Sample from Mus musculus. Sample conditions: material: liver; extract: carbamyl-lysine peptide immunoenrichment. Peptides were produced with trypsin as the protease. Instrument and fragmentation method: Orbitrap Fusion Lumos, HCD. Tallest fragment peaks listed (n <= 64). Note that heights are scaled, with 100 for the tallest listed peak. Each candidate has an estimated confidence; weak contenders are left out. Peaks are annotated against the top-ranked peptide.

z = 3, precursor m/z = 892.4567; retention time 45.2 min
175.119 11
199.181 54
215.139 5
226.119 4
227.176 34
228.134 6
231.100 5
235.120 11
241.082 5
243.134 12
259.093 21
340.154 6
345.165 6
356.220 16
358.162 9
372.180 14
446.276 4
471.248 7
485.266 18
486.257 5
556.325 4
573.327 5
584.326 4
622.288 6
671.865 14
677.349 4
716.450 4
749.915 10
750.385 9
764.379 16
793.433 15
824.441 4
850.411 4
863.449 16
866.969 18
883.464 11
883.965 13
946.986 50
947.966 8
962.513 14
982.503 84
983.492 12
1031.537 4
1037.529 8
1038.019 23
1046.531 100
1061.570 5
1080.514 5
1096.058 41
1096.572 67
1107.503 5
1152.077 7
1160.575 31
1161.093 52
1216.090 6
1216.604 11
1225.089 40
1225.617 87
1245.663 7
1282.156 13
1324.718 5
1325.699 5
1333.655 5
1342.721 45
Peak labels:
175.12  y_1
199.18  a_2
215.14  int IT
227.18  b_2
228.13  int VQ
231.10  int EE-CO
241.08  int EE-H2O
243.13  int LE
259.09  int EE
340.15  int EEV-H2O
356.22  b_3
358.16  int EEV
372.18  int LEE
446.28  y_4
471.25  int LEEV
485.27  b_4
584.33  b_5
671.87  y_13^2+
677.35  y_6
749.92  y_14^2+
764.38  y_7
793.43  y_15^2+
863.45  y_8
866.97  y_16^2+
946.99  y_17^2+
962.51  y_9
982.50  y_18^2+
1037.53  y_19-H2O^2+
1038.02  y_19-NH3^2+
1046.53  y_19^2+
1061.57  y_10
1096.06  y_20^2+
1152.08  y_21-NH3^2+
1160.58  y_21^2+
1216.09  y_22-H2O^2+
1216.60  y_22-NH3^2+
1225.09  y_22^2+
1245.66  y_12
1324.72  y_13-H2O
1325.70  y_13-NH3
1333.66  b_11
1342.72  y_13
Match: LLEEVQAC[Carbamidomethyl]FSRPPSVVVSC[Carbamidomethyl]AGITR
Probability correct: 99%
PTMs: carbamidomethylation on C8 and carbamidomethylation on C19 | Elemental formula: C115H191N33O36S2 | Theoretical neutral mass: 2674.3571 Da | Share of listed intensity explained: 71% | Order not shown by the fragments: P13-S14, C19-A20, G21-T23